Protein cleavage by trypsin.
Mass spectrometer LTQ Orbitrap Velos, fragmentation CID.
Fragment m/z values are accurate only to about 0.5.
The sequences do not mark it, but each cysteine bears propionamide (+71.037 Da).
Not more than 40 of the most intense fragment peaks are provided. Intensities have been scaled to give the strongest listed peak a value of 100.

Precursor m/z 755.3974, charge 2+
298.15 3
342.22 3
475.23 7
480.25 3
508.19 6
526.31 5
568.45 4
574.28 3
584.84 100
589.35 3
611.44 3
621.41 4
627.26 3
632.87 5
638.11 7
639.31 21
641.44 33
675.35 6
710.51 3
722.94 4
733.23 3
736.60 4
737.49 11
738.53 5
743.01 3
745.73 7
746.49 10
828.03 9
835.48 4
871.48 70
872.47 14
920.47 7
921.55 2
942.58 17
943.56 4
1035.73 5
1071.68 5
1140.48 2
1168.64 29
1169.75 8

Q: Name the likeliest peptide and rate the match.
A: IDLPEAPVTVNADR
Certainty: 99%
Alternatives: none found

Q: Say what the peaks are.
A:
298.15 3 unassigned
342.22 3 b3
475.23 7 y4
480.25 3 unassigned
508.19 6 unassigned
526.31 5 unassigned
568.45 4 b5
574.28 3 y5
584.84 100 y11²⁺
589.35 3 unassigned
611.44 3 a6
621.41 4 b6-H2O
627.26 3 unassigned
632.87 5 unassigned
638.11 7 unassigned
639.31 21 b6
641.44 33 y12²⁺
675.35 6 y6
710.51 3 unassigned
722.94 4 unassigned
733.23 3 unassigned
736.60 4 unassigned
737.49 11 unassigned
738.53 5 unassigned
743.01 3 unassigned
745.73 7 unassigned
746.49 10 p-H2O²⁺
828.03 9 unassigned
835.48 4 b8
871.48 70 y8
872.47 14 y8 M+1
920.47 7 unassigned
921.55 2 unassigned
942.58 17 y9
943.56 4 y9 M+1
1035.73 5 b10
1071.68 5 y10
1140.48 2 unassigned
1168.64 29 y11
1169.75 8 y11 M+1

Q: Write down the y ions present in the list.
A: y4, y5, y6, y8, y9, y10, y11 and y12.